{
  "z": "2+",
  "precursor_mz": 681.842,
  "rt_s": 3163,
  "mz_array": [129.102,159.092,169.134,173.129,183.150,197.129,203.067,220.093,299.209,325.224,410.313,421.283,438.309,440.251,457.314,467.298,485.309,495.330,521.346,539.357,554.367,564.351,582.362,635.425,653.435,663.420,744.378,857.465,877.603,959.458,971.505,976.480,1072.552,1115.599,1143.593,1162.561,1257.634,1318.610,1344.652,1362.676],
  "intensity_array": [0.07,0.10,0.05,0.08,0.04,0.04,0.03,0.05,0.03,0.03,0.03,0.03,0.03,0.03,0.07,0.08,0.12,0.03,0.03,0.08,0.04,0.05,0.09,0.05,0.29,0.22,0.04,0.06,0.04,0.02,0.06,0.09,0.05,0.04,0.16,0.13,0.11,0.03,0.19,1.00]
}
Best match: SLWSNRINTANS (confident, 99%)
Modified residues: none; Calculated mass: 1361.6688 Da; Share of listed intensity explained: 53%; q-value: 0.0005; Source protein: Integrator complex subunit 13 (INTS13, Q9NVM9); Organism: Homo sapiens; Precursor neutral mass: 1361.669 Da; Order taken from the database: S1-L2, S4-R6
Peak labels:
159.092	imm W
173.129	a_2
203.067	y_2-NH3
220.093	y_2
744.378	b_6
857.465	b_7
959.458	y_9-NH3
971.505	b_8
976.480	y_9
1072.552	b_9
1115.599	a_10
1143.593	b_10
1162.561	y_10
1257.634	b_11
1362.676	prec

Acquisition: The sample was sourced from Homo sapiens. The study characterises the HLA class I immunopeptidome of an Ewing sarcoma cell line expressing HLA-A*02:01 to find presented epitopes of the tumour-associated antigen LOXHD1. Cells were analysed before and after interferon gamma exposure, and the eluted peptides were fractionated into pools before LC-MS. Sample conditions: run type: fraction series; strain: SK-N-MC expressing HLA-A*02:01; material: cells; health: Ewing sarcoma; treatment: untreated; extract: HLA class I peptides (bb7.2 immunoprecipitation); fraction: 8. Digestion: none; peptides measured without protease treatment. The mass spectrometer was Orbitrap Fusion.